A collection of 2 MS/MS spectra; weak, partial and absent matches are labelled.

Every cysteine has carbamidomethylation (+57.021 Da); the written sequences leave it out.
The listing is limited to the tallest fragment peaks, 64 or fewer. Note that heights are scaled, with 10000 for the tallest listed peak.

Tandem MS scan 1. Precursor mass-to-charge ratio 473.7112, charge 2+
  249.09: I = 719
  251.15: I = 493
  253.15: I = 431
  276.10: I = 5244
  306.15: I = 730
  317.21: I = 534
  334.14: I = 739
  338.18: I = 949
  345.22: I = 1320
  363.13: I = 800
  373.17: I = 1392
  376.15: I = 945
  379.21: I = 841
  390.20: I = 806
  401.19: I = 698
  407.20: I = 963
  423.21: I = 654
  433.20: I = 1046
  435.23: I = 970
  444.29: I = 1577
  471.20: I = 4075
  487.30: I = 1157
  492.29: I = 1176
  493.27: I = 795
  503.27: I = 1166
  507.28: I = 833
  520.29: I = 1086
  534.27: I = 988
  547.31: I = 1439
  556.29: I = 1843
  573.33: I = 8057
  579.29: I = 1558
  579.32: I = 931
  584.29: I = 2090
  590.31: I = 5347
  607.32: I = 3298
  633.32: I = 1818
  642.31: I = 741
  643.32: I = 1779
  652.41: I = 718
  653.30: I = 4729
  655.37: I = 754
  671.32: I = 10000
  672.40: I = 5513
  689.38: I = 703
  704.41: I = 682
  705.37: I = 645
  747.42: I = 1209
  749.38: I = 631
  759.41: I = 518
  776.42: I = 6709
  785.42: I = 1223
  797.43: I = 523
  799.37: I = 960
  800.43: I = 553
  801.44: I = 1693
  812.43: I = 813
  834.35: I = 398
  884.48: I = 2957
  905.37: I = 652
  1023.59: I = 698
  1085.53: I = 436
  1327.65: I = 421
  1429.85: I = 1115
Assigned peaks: y(7) = 671.32, b(2) = 276.10, y(7)-H2O = 653.30, y(6) = 584.29, y(8) = 799.37, b(3) = 363.13
Likeliest peptide: M[+15.9949]QSHAGGSR
Probability correct: 30%

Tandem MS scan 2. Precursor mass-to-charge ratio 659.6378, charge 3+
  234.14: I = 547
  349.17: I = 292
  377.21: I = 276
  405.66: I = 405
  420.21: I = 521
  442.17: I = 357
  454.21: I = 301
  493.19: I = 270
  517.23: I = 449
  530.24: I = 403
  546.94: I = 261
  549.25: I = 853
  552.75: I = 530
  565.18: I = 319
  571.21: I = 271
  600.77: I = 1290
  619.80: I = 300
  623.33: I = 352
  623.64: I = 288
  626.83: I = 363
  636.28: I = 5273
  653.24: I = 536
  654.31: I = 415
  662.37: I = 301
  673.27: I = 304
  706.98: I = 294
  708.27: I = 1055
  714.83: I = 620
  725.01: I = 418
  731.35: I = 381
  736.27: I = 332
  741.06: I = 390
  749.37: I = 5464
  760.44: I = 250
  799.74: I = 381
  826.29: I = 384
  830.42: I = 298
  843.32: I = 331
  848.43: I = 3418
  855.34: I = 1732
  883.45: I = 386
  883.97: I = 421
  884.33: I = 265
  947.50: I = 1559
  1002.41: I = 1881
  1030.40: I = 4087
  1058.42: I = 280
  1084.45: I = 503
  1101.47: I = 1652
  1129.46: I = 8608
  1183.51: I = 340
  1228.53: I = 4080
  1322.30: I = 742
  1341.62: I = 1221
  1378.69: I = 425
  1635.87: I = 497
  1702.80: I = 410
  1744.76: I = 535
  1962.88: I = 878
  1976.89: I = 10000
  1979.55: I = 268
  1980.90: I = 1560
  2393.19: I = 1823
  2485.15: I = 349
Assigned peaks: no assignments
Likeliest peptide: no reliable match

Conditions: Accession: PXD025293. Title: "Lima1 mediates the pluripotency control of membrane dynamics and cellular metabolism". The sample derives from Mus musculus. Proximity-biotinylated lysates (1 mg) digested with LysC/trypsin; biotinylated peptides enriched with anti-biotin antibody beads; C18 Stage tips; nanoElute C18 90 min gradient; timsTOF Pro positive mode PASEF. Enzyme used for proteolysis: trypsin. Run on timsTOF Pro. The peak lists were processed by MaxQuant, which moves fragments of known charge to their 1+ m/z.